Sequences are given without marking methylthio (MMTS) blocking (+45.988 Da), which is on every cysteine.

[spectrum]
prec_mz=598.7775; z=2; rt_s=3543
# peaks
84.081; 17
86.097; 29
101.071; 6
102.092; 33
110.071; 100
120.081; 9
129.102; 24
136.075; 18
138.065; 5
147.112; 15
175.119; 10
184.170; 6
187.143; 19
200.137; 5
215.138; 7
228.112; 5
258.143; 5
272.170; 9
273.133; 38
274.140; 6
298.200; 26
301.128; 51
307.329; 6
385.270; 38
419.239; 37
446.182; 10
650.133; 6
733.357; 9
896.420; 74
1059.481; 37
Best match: HYYAQDFPR
Confidence: high
Could also be: n/a
Modifications: none
Formula: C56H73N15O15
Share of listed intensity explained: 62%
Taxon: Saccharomyces cerevisiae
Explained peaks: 175.119 (y1), 272.170 (y2), 419.239 (y3), 733.357 (y6), 896.420 (y7), 1059.481 (y8), 301.128 (b2), 446.182 (b3-H2O), 273.133 (a2), 101.071 (imm. Q), 110.071 (imm. H), 120.081 (imm. F), 136.075 (imm. Y)

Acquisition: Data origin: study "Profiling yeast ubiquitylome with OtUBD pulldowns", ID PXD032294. The sample originates from Saccharomyces cerevisiae. Experimental condition: material: whole cell lysate, affinity pulldown eluate; medium: YPD; time: mid-exponential phase. Digestion enzyme: trypsin. The spectra were recorded on Q Exactive.